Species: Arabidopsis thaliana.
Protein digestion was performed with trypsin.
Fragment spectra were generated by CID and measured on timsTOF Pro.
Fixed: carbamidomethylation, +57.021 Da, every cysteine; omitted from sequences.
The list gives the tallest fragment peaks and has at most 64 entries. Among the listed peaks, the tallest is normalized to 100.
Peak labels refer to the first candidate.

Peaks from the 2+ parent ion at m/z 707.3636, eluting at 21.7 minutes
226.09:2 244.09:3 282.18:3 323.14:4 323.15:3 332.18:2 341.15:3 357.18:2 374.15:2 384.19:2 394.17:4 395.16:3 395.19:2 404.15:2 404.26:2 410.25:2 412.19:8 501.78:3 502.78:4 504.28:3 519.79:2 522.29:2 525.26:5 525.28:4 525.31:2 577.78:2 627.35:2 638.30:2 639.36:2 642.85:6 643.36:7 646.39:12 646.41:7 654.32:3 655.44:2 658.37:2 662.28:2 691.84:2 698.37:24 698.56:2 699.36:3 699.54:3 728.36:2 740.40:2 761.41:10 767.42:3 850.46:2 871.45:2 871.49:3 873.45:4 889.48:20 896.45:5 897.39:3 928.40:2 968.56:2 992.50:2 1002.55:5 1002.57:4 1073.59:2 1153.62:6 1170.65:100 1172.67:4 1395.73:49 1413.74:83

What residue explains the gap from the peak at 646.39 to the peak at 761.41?
The observed gap, 115.02, agrees with the residue mass of aspartate (D), 115.03.

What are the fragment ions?
404.26 [y(3)] | 646.39 [y(5)] | 761.41 [y(6)] | 889.48 [y(7)] | 1002.55 [y(8)] | 501.78 [y(8)(2+)] | 1073.59 [y(9)] | 1170.65 [y(10)] | 642.85 [y(11)(2+)] | 244.09 [b(2)] | 341.15 [b(3)] | 412.19 [b(4)] | 525.26 [b(5)] | 897.39 [b(8)] | 871.45 [y(7)-H2O] | 1153.62 [y(10)-NH3] | 226.09 [b(2)-H2O] | 323.14 [b(3)-H2O] | 394.17 [b(4)-H2O] | 395.16 [b(4)-NH3] | 992.50 [b(9)-H2O] | 384.19 [a(4)] | 698.37 [prec-H2O(2+)] | 1413.74 [prec] | 282.18 [internal-PAL] | 357.18 [internal-LQD]

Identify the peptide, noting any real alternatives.
ENPALQDEIEKK - almost certain

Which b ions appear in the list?
b2, b3, b4, b5 and b8.

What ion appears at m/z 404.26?
Assignment for m/z 404.26: y(3), i.e. the last 3 residues (EKK), charge 1+.

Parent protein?
DNA repair protein recA homolog 1, chloroplastic (RECA, Q39199), residues 389 to 400; number of other genes with the same peptide: 2.

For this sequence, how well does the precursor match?
Since the calculated m/z is 707.3646, the error works out to -1.5 ppm.